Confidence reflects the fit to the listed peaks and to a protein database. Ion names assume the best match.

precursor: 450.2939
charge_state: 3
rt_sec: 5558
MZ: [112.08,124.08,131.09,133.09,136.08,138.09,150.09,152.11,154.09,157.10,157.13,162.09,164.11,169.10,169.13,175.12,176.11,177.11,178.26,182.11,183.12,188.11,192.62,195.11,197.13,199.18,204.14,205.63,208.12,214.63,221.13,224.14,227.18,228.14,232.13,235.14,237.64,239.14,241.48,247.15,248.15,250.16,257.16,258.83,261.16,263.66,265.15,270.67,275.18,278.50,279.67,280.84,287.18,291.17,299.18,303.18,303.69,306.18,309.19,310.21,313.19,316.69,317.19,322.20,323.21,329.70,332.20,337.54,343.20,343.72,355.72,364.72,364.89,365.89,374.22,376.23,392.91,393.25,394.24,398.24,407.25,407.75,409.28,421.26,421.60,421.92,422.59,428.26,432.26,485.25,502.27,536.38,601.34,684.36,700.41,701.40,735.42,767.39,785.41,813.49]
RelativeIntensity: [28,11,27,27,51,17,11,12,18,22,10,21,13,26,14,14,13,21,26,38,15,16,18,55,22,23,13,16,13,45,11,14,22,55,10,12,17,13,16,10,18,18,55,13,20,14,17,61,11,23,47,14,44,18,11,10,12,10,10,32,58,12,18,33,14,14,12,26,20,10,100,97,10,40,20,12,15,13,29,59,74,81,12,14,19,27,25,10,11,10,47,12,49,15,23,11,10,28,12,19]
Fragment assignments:
mz,ion
175.12,y(1)
303.18,y(2)
374.22,y(3)
502.27,y(4)
601.34,y(5)
700.41,y(6)
813.49,y(7)
407.25,y(7)++
227.18,b(2)
536.38,b(5)
485.25,y(4)-NH3
199.18,a(2)
Proposed peptides:
1) IIIPVLVVQAQR: 0.90
Mass error: -0.2 ppm
Explained intensity: 13%
Bond coverage: 8 of 11
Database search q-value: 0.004
Precursor neutral mass: 1347.860 Da
Residues the ladder does not order: I3-V5

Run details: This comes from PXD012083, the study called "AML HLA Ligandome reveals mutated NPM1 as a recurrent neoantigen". Sample: Homo sapiens. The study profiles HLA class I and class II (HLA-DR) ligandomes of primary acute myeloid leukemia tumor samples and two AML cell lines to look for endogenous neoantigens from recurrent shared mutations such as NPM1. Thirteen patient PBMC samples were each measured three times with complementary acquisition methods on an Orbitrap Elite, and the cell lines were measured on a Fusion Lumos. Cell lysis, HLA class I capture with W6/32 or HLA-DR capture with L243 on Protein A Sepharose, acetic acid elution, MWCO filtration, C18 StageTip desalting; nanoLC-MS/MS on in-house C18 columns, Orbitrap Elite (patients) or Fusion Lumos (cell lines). Proteolytic digestion was not part of the sample preparation. The fragmentation method was HCD.